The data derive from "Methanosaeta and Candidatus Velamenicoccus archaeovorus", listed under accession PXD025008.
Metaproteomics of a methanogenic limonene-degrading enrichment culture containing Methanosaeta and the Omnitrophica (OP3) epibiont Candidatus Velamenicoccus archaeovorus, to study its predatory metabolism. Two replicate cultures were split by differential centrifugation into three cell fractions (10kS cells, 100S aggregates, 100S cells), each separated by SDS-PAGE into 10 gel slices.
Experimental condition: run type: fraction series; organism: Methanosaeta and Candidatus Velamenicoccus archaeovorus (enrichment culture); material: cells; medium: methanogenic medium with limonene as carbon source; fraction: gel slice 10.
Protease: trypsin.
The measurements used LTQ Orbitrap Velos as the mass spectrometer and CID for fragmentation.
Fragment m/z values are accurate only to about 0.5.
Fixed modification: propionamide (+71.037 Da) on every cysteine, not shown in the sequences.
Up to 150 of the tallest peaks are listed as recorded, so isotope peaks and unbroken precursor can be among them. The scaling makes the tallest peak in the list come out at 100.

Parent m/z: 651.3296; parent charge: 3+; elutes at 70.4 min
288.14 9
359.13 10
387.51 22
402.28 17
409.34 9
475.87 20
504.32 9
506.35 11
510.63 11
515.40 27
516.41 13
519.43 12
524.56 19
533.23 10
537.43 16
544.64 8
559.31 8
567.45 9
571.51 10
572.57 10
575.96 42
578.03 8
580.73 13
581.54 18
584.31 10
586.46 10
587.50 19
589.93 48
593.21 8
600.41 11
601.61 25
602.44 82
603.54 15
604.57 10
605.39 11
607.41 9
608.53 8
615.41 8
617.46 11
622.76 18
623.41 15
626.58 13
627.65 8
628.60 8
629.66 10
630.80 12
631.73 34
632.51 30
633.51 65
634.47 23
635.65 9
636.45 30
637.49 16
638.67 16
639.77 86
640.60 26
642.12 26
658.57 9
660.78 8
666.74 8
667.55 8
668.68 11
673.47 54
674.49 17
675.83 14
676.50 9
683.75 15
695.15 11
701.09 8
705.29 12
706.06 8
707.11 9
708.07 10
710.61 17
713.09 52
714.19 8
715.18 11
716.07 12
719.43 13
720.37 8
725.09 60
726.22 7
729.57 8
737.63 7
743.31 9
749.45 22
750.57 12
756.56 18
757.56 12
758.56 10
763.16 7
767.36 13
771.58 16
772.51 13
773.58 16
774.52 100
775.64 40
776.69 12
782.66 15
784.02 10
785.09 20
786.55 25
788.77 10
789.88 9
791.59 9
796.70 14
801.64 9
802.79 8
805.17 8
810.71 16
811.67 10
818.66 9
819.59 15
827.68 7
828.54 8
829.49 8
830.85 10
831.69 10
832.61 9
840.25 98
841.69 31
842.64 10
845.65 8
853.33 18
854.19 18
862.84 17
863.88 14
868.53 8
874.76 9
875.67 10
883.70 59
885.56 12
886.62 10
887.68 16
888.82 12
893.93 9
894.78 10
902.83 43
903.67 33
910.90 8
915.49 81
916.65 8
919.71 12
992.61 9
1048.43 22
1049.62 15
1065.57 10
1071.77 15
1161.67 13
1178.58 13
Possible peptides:
* WSDDLREYITASLSPAK | 99%
Mods: none; Calculated monoisotopic mass: 1950.9687 Da; Precursor error: -0.9 ppm; Share of listed intensity explained: 27%; Measured neutral mass: 1950.967 Da; Order not fixed by the main ion series: R6-Y8, P15-K17
Fragment matches:
ion	m/z
y4	402.28
y5	515.40
y6	602.44
y7	673.47
y8	774.52
y9	887.68
y12++	668.68
y13++	725.09
y14++	782.66
y15++	840.25
y16++	883.70
b4	504.32
b8	1065.57
b9	1178.58
b9++	589.93
b12++	719.43
b14++	819.59
y6 isotope	603.54
y7 isotope	674.49
y8 isotope	775.64